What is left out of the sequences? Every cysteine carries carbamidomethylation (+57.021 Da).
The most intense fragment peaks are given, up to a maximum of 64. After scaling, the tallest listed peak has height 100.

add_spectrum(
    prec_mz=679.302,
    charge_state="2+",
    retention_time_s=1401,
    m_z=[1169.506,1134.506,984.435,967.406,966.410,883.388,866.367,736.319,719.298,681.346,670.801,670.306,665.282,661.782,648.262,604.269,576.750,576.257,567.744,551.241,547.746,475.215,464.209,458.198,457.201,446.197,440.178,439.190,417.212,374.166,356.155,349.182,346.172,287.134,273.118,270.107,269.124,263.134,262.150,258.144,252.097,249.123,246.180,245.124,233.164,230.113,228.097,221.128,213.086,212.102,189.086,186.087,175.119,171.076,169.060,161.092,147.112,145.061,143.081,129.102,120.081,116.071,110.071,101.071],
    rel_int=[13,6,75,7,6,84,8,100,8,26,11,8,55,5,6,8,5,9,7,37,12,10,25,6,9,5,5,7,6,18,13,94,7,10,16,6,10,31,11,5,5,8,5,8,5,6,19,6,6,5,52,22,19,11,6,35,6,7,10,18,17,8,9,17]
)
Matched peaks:
| m/z | ion |
|---|---|
| 175.119 | y1 |
| 262.150 | y2 |
| 349.182 | y3 |
| 464.209 | y4 |
| 551.241 | y5 |
| 665.282 | y6 |
| 736.319 | y7 |
| 883.388 | y8 |
| 984.435 | y9 |
| 1169.506 | y11 |
| 189.086 | b2 |
| 374.166 | b4 |
| 475.215 | b5 |
| 245.124 | y2-NH3 |
| 446.197 | y4-H2O |
| 648.262 | y6-NH3 |
| 719.298 | y7-NH3 |
| 866.367 | y8-NH3 |
| 967.406 | y9-NH3 |
| 547.746 | y10-H2O(2+) |
| 576.257 | y11-H2O(2+) |
| 576.750 | y11-NH3(2+) |
| 171.076 | b2-H2O |
| 228.097 | b3-H2O |
| 356.155 | b4-H2O |
| 457.201 | b5-H2O |
| 604.269 | b6-H2O |
| 161.092 | a2 |
| 346.172 | a4 |
| 145.061 | int. SG |
| 186.087 | int. GQ |
| 212.102 | int. QT-H2O |
| 221.128 | int. TF-CO |
| 230.113 | int. QT |
| 249.123 | int. TF |
| 269.124 | int. GQT-H2O |
| 273.118 | int. SGQ |
| 287.134 | int. GQT |
| 101.071 | Imm-Q |
| 120.081 | Imm-F |
Hits: {"TSGQTFANSN[Deamidated]SSR": "99%"}
Source protein: Kinesin-like protein KIF2C (KIF2C, Q99661); Location: 457-469; Neutral mass: 1356.589 Da

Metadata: Species of origin: Homo sapiens. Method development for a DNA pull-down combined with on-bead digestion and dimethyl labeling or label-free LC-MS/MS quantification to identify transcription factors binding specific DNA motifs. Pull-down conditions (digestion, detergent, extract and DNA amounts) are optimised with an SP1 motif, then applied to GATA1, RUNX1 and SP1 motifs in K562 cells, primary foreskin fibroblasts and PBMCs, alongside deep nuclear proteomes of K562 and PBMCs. Conditions of this sample: strain: K562; treatment: none (nuclear proteome); extract: nuclear extract, FASP digest; method: label-free, SAX fractionation; fraction: SAX pH 11. Protein digestion was performed with trypsin. The technique used to fragment the peptides was HCD.